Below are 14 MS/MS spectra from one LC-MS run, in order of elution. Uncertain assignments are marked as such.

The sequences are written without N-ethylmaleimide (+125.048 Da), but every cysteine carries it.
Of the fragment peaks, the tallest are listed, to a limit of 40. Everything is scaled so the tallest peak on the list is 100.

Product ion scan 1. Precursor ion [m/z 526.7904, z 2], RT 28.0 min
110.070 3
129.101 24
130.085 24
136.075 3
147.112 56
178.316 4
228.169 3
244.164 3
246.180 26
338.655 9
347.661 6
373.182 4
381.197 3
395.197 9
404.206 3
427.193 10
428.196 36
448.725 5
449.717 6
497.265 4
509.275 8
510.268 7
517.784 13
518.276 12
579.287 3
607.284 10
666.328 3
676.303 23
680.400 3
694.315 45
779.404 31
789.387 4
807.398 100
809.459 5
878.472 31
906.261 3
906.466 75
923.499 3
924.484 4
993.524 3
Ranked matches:
1. RSEYASLVK | 99%
Fragment annotation: 807.398 [b7] | 906.466 [b8] | 147.112 [y1] | 694.315 [b6] | 779.404 [a7] | 878.472 [y8-H2O] | 246.180 [y2] | 129.101 [y1-H2O] | 130.085 [y1-NH3] | 676.303 [b6-H2O] | 517.784 [parent-H2O(2+)] | 518.276 [parent-NH3(2+)] | 607.284 [b5] | 338.655 [b6-H2O(2+)] | 395.197 [b7-H2O(2+)] | 347.661 [b6(2+)] | 373.182 [b3] | 789.387 [b7-H2O] | 228.169 [y2-H2O] | 680.400 [y6] | 136.075 [immonium Y] | 579.287 [a5] | 404.206 [b7(2+)]

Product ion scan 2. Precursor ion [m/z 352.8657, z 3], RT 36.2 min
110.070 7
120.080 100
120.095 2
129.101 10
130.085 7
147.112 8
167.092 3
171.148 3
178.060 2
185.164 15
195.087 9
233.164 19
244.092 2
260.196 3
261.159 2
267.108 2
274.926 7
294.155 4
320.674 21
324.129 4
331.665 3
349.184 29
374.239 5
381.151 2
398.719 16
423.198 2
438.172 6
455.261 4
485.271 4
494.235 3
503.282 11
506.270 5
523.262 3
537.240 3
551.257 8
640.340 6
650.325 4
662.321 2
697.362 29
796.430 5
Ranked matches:
1. FLVGHENLK | 99%
Fragment annotation: 120.080 [immonium F] | 697.362 [y6] | 349.184 [y6(2+)] | 320.674 [y5(2+)] | 233.164 [a2] | 398.719 [y7(2+)] | 503.282 [y4] | 129.101 [y1-H2O] | 195.087 [internal GH] | 147.112 [y1] | 110.070 [immonium H] | 130.085 [y1-NH3] | 438.172 [internal GHEN] | 640.340 [y5] | 374.239 [y3] | 796.430 [y7] | 324.129 [internal GHE] | 485.271 [y4-H2O] | 294.155 [internal VGH] | 455.261 [y8(2+)] | 494.235 [internal HENL] | 167.092 [internal GH-CO] | 260.196 [y2] | 261.159 [b2] | 381.151 [internal HEN] | 423.198 [internal VGHE] | 244.092 [internal EN] | 267.108 [internal HE]

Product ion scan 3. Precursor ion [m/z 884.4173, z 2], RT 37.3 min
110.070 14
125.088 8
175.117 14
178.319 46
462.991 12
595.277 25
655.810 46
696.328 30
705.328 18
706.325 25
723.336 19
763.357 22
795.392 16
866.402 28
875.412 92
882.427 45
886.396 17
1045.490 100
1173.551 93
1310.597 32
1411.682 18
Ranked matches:
1. ELNTHQYSVTQYER | 99%
Fragment annotation: 1045.490 [y8] | 1173.551 [b10] | 875.412 [parent-H2O(2+)] | 655.810 [y10(2+)] | 882.427 [y7] | 1310.597 [y10] | 696.328 [y5] | 595.277 [b5] | 706.325 [y11(2+)] | 763.357 [y12(2+)] | 723.336 [b6] | 1411.682 [y11] | 705.328 [b6-H2O] | 886.396 [b7] | 795.392 [y6] | 110.070 [immonium H] | 175.117 [y1]

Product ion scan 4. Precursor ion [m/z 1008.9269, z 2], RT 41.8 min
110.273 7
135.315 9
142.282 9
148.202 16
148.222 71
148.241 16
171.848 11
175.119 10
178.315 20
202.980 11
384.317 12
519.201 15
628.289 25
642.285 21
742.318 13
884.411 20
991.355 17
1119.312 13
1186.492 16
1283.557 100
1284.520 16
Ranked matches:
1. DTSGASGGTPGGGMAANPAGCR | 90%
Fragment annotation: 1283.557 [y13] | 628.289 [y5] | 642.285 [y13(2+)] | 884.411 [y8] | 1186.492 [y12] | 519.201 [b6] | 742.318 [y6] | 175.119 [y1]

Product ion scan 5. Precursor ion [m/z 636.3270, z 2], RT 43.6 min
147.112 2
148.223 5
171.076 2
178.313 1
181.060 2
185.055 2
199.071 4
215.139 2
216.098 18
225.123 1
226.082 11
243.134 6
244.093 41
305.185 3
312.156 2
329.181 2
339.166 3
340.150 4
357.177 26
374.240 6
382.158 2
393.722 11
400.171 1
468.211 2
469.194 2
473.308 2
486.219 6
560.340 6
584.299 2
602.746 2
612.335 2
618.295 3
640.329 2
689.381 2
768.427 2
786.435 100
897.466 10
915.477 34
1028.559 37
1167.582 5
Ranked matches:
1. NELEPESVGGIK | 99%
Fragment annotation: 786.435 [y8] | 244.093 [b2] | 1028.559 [y10] | 915.477 [y9] | 357.177 [b3] | 216.098 [a2] | 226.082 [b2-H2O] | 393.722 [y8(2+)] | 897.466 [y9-H2O] | 560.340 [y6] | 243.134 [internal EL] | 374.240 [y4] | 486.219 [b4] | 340.150 [b3-NH3] | 339.166 [b3-H2O] | 689.381 [y7] | 768.427 [y8-H2O] | 329.181 [a3] | 215.139 [internal EL-CO] | 147.112 [y1] | 469.194 [b4-NH3] | 468.211 [b4-H2O] | 473.308 [y5] | 225.123 [internal EL-H2O]

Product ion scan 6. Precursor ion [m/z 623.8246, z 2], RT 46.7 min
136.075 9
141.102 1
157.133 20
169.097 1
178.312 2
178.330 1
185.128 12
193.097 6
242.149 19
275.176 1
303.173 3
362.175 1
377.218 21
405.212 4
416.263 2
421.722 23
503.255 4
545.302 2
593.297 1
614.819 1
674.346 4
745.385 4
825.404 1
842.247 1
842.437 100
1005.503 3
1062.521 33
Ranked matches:
1. AIGYPAEEIGAR | 99%
Fragment annotation: 842.437 [y8] | 1062.521 [y10] | 421.722 [y8(2+)] | 377.218 [a4] | 157.133 [a2] | 242.149 [b3] | 185.128 [b2] | 136.075 [immonium Y] | 745.385 [y7] | 503.255 [y9(2+)] | 674.346 [y6] | 405.212 [b4] | 303.173 [y3] | 1005.503 [y9] | 416.263 [y4] | 545.302 [y5] | 614.819 [parent-H2O(2+)] | 169.097 [internal PA] | 825.404 [y8-NH3] | 141.102 [internal PA-CO]

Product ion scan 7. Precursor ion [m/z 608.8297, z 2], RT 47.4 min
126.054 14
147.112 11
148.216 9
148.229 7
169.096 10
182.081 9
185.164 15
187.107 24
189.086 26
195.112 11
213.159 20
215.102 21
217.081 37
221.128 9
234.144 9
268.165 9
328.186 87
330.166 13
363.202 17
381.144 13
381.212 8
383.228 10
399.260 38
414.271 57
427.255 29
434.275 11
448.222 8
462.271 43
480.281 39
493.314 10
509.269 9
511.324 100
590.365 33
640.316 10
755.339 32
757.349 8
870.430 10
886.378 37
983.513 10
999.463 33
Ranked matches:
1. QDRIDELLSK | 90%
Fragment annotation: 147.112 [y1] | 870.430 [b7] | 983.513 [b8] | 234.144 [y2] | 757.349 [b6]
Further peaks fit a co-eluting peptide: SELMDMQYAK [z=2] - 217.081 [b2] | 330.166 [b3] | 381.212 [y3] | 509.269 [y4] | 755.339 [y6] | 886.378 [y7] | 999.463 [y8]

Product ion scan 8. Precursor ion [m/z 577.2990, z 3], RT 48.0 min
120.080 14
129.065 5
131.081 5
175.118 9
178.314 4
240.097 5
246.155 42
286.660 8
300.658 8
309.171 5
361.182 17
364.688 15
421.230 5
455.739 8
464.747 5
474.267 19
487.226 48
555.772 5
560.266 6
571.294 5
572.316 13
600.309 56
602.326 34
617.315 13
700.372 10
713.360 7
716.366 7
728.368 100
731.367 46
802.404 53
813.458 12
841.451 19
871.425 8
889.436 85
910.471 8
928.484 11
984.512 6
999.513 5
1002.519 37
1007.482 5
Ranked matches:
1. RDGTGLQLSAEQLDAR | 99%
Fragment annotation: 728.368 [b7] | 889.436 [y8] | 600.309 [b6] | 802.404 [y7] | 487.226 [b5] | 731.367 [y6] | 246.155 [y2] | 1002.519 [y9] | 602.326 [y5] | 474.267 [y4] | 841.451 [b8] | 361.182 [y3] | 364.688 [b7(2+)] | 572.316 [a6] | 813.458 [a8] | 928.484 [b9] | 700.372 [a7] | 175.118 [y1] | 300.658 [b6(2+)] | 871.425 [y8-H2O] | 910.471 [b9-H2O] | 455.739 [b9-H2O(2+)] | 713.360 [y6-H2O] | 984.512 [y9-H2O] | 464.747 [b9(2+)] | 571.294 [parent-H2O(3+)] | 999.513 [b10] | 421.230 [b8(2+)]

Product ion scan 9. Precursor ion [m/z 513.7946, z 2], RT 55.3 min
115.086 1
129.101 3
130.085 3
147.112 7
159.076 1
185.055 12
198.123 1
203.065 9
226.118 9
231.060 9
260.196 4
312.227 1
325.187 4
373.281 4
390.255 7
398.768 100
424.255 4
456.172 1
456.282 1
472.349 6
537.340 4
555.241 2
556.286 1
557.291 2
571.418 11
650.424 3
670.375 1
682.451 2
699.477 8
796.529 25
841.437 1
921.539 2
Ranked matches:
1. DDPQVVLLK | 99%
Fragment annotation: 398.768 [y7(2+)] | 796.529 [y7] | 571.418 [y5] | 203.065 [a2] | 226.118 [internal PQ] | 231.060 [b2] | 699.477 [y6] | 390.255 [y7-NH3(2+)] | 147.112 [y1] | 472.349 [y4] | 537.340 [internal PQVVL] | 373.281 [y3] | 325.187 [internal PQV] | 424.255 [internal PQVV] | 260.196 [y2] | 650.424 [internal PQVVLL] | 130.085 [y1-NH3] | 129.101 [y1-H2O] | 682.451 [y6-NH3] | 555.241 [b5] | 456.172 [b4] | 198.123 [internal PQ-CO] | 456.282 [y8(2+)] | 312.227 [internal VVL]

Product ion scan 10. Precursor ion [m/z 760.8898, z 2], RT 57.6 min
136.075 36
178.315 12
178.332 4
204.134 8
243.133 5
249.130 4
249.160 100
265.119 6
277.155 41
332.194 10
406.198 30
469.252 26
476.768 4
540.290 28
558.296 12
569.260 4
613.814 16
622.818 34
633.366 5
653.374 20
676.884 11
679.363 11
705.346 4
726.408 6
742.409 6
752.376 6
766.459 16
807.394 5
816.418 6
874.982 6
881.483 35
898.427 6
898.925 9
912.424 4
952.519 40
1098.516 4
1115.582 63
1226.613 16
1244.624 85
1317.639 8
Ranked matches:
1. YIEYADLLAHQGK | 99%
Fragment annotation: 249.160 [a2] | 1244.624 [y11] | 1115.582 [y10] | 277.155 [b2] | 952.519 [y9] | 136.075 [immonium Y] | 881.483 [y8] | 622.818 [y11(2+)] | 406.198 [b3] | 540.290 [y5] | 469.252 [y4] | 653.374 [y6] | 613.814 [y11-H2O(2+)] | 1226.613 [y11-H2O] | 766.459 [y7] | 558.296 [y10(2+)] | 679.363 [y12(2+)] | 332.194 [y3] | 204.134 [y2] | 1317.639 [b11] | 752.376 [parent-NH3(2+)] | 243.133 [internal IE] | 569.260 [b4] | 476.768 [y9(2+)]

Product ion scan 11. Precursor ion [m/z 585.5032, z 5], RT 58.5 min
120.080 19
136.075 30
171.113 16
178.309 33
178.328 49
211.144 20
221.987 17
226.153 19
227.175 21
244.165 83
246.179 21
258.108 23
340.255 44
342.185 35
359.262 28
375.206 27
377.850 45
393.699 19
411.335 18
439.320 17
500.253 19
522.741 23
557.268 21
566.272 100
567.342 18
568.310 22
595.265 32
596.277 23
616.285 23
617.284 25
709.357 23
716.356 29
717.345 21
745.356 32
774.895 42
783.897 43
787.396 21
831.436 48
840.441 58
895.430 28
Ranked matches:
1. KPDLNPSAPHPPDLSLLPTSTSTGSHTR | 90%
Fragment annotation: 566.272 [y11(2+)] | 840.441 [b16(2+)] | 831.436 [b16-H2O(2+)] | 377.850 [y11(3+)] | 783.897 [b15(2+)] | 774.895 [b15-H2O(2+)] | 745.356 [y7] | 568.310 [b5] | 557.268 [y11-H2O(2+)] | 226.153 [b2] | 500.253 [y4]

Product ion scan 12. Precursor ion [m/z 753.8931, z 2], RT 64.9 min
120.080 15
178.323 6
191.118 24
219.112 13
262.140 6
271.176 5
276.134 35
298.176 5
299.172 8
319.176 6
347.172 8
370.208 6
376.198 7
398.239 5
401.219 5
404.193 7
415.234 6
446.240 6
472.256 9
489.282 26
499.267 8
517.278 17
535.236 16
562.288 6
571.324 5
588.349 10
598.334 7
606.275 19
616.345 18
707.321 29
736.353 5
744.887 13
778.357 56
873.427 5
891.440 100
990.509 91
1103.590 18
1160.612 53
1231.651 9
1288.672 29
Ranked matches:
1. AFGAGLVIATAGTDDK | 99%
Fragment annotation: 891.440 [y9] | 990.509 [y10] | 778.357 [y8] | 1160.612 [y12] | 276.134 [b3] | 707.321 [y7] | 1288.672 [y14] | 489.282 [a6] | 191.118 [a2] | 606.275 [y6] | 616.345 [b7] | 1103.590 [y11] | 517.278 [b6] | 535.236 [y5] | 120.080 [immonium F] | 744.887 [parent-H2O(2+)] | 219.112 [b2] | 588.349 [a7] | 1231.651 [y13] | 499.267 [b6-H2O] | 347.172 [b4] | 299.172 [internal GAGL] | 404.193 [b5] | 376.198 [a5] | 598.334 [b7-H2O] | 262.140 [y2] | 319.176 [a4] | 873.427 [y9-H2O]

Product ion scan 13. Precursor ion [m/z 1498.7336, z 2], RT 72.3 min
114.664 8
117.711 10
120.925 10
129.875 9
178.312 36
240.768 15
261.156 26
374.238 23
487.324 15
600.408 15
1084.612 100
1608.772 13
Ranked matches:
1. NATATSYASEGGASATASSGGIPANAMLIINK | 60%
Fragment annotation: 1084.612 [y10] | 261.156 [y2] | 374.238 [y3] | 600.408 [y5] | 487.324 [y4]

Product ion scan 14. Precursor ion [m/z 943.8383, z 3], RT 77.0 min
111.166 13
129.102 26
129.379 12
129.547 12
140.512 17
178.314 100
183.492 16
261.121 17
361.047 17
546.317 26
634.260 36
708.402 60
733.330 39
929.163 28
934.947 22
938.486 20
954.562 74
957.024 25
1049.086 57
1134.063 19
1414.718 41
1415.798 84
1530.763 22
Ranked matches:
1. FFSDHVLANLQAAPGAVHPIVQADAIK | 60%
Fragment annotation: 1415.798 [y14] | 954.562 [y9] | 708.402 [y14(2+)] | 1049.086 [y21(2+)] | 1414.718 [b13] | 733.330 [b6] | 634.260 [b5] | 546.317 [y10(2+)] | 129.102 [y1-H2O] | 957.024 [y19(2+)] | 938.486 [b18(2+)]

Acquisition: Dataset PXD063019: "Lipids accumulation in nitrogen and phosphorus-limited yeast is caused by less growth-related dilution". The study covers Yarrowia lipolytica and Rhodotorula toruloides. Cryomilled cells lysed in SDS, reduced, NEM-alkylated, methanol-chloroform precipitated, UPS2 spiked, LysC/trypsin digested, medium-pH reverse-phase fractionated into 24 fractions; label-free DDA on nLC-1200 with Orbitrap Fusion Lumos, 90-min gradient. Conditions of this sample: strain: IFO0880; material: cells; method: label-free data-dependent acquisition, Orbitrap Fusion Lumos. Digestion enzyme: trypsin. Ion dissociation was performed by HCD.